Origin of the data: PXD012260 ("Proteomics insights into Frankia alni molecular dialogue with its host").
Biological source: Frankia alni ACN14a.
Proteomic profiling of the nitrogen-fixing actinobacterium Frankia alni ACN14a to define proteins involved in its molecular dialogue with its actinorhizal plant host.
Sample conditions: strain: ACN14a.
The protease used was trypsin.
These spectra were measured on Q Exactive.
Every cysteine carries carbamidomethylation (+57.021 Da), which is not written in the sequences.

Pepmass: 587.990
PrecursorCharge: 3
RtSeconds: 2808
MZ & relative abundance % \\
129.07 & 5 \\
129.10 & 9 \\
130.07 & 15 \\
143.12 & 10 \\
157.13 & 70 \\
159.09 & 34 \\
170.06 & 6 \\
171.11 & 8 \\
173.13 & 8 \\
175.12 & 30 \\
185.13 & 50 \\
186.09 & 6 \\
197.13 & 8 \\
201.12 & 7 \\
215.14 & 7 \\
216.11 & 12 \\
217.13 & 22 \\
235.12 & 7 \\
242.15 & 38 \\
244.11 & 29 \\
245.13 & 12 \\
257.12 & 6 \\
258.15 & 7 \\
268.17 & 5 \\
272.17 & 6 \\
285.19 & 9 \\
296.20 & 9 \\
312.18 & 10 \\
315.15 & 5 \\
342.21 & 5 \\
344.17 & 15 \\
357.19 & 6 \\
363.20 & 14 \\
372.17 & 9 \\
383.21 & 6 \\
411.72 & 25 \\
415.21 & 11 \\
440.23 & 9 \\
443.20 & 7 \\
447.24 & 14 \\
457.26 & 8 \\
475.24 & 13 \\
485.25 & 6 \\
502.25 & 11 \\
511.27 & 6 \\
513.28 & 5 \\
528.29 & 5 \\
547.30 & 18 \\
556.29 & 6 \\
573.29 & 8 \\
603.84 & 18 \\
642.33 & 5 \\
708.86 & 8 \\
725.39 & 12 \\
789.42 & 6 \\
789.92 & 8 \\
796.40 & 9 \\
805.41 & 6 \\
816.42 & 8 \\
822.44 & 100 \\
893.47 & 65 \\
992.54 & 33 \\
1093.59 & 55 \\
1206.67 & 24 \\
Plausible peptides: {"LAGAGWLTVAPHLYHR": 0.99}
Monoisotopic mass: 1760.9475 Da; Explained intensity: 79%; Backbone bonds with an ion: 11 of 15; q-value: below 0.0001; Protein match: Dienelactone hydrolase domain-containing protein (FRAAL2875, Q0RLT5); Location: 70-85; Organism: Frankia alni; Order not fixed by the main ion series: L1-A2, A4-W6, H12-L13
Identified fragments: 822.44: y6 | 157.13: a2 | 893.47: y7 | 1093.59: y9 | 185.13: b2 | 242.15: b3 | 159.09: imm. W | 992.54: y8 | 175.12: y1 | 244.11: int(GW) | 411.72: y6++ | 1206.67: y10 | 603.84: y10++ | 547.30: y9++ | 447.24: y7++ | 363.20: y5++ | 475.24: y3 | 725.39: y5 | 216.11: int(GW-CO) | 143.12: int(VA-CO) | 312.18: y2 | 372.17: int(GAGW) | 171.11: int(VA) | 173.13: int(TV-CO) | 789.92: y14++ M+1 | 197.13: int(LT-H2O) | 235.12: int(PH) | 201.12: int(TV) | 215.14: int(LT) | 789.42: y14++ | 357.19: int(GWL) | 257.12: int(AGAG) | 805.41: y6-NH3 | 186.09: int(GAG) | 511.27: int(PHLY) | 556.29: b6 | 315.15: int(AGW) | 528.29: a6 | 129.07: int(AG) | 268.17: int(VAP)